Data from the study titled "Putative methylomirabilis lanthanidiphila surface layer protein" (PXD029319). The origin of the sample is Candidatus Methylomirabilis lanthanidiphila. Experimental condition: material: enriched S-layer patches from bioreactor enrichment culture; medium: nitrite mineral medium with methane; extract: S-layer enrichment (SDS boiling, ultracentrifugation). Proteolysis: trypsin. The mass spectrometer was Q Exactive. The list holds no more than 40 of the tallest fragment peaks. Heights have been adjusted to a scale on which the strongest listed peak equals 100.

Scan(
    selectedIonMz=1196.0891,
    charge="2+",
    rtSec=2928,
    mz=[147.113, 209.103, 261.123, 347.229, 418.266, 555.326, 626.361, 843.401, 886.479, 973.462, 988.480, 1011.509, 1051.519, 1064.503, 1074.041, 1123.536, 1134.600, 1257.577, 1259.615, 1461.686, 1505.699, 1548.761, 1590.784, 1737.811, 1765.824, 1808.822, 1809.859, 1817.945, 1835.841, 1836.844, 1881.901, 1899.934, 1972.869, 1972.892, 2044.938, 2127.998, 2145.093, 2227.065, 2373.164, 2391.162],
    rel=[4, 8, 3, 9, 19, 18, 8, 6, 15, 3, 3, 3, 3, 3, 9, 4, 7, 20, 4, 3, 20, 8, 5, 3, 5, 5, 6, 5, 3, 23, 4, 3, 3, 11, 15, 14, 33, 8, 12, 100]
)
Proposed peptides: {"MDTPELRPTTDFTPYAHATVK": "99%"}
PTMs: none | Molecular formula: C106H163N27O34S | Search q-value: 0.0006 | Species: Candidatus Methylomirabilis | Neutral mass: 2390.164 Da
Peak annotations: 147.11 y1, 209.10 int AH, 261.12 int PY, 347.23 y3, 418.27 y4, 555.33 y5, 626.36 y6, 843.40 b7, 886.48 y8, 1134.60 y10, 1257.58 b11, 1505.70 b13, 1548.76 y14, 1817.95 y16, 1836.84 b16, 2044.94 b18, 2145.09 y19, 2227.07 b20-H2O, 2391.16 p